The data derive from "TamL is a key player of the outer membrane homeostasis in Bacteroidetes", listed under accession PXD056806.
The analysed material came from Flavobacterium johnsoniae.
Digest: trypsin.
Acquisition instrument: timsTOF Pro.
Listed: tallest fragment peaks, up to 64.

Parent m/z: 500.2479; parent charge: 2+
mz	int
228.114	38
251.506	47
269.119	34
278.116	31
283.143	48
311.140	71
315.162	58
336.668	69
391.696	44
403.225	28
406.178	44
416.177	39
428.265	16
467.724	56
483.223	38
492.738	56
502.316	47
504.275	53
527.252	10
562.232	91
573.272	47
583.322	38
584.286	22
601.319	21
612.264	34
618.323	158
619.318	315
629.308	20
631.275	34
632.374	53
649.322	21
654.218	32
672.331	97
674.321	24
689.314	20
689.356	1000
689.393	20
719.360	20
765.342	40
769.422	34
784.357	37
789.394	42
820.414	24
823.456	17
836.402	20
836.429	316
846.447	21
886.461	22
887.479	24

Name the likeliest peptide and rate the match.
YFANTVER (0.99)

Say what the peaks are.
283.143,a2
311.140,b2
336.668,y6-NH3++
403.225,y3
504.275,y4
618.323,y5
672.331,y6-NH3
689.356,y6
836.429,y7

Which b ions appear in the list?
b2.

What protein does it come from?
Type I restriction enzyme endonuclease subunit (Fjoh_4396, A5FBL4), residues 216 to 223.